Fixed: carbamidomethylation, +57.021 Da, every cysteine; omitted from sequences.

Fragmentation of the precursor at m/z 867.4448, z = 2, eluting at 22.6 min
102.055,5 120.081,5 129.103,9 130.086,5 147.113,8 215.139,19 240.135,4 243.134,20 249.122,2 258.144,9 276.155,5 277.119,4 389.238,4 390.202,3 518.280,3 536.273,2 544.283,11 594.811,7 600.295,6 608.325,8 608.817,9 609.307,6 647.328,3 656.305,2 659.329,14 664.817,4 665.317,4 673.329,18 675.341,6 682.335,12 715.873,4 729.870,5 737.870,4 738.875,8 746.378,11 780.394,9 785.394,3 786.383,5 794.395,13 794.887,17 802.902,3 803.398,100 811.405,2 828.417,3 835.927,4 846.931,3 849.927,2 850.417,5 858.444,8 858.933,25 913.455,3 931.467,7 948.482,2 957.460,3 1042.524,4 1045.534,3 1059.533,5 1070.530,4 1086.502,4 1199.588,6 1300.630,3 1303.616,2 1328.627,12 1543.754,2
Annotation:
* 147.113 = y1+ +K
* 276.155 = y2+ +E
* 389.238 = y3+ +L
* 518.280 = y4+ +E
* 647.328 = y5+ +E
* 1059.533 = y8+ +QQR
* 608.325 = y9++ +R
* 746.378 = y11++ +FE
* 243.134 = b2+ +LE
* 390.202 = b3+ +F
* 675.341 = b5+ +ER
* 803.398 = b6+ +Q
* 931.467 = b7+ +Q
* 544.283 = b8++ +R
* 608.817 = b9++ +E
* 673.329 = b10++ +E
* 729.870 = b11++ +L
* 794.395 = b12++ +E
* 129.103 = y1-H2O+
* 130.086 = y1-NH3+
* 258.144 = y2-H2O+
* 1042.524 = y8-NH3+
* 737.870 = y11-NH3++
* 785.394 = b6-H2O+
* 786.383 = b6-NH3+
* 913.455 = b7-H2O+
* 1070.530 = b8-NH3+
* 1199.588 = b9-NH3+
* 600.295 = b9-NH3++
* 1328.627 = b10-NH3+
* 664.817 = b10-NH3++
* 215.139 = a2+
* 858.444 = precursor-H2O++
* 858.933 = precursor-NH3++
* 249.122 = internal EF-CO
* 277.119 = internal EF
* 102.055 = imm. E
* 120.081 = imm. F
* 665.317 = b10-NH3++ iso1
Best hit: LEFERQQREELEK
Chance of being right: 0.99
Close rivals: none
PTMs: none; Chemical formula: C74H120N22O26; Calculated monoisotopic mass: 1732.8744 Da; Error: +0.4 ppm; Measured neutral mass: 1732.875 Da

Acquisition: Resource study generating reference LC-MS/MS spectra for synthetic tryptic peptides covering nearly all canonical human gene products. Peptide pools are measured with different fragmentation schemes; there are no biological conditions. Conditions of this sample: run type: standard. Fragmented using HCD. Sample: chemically synthesised peptides.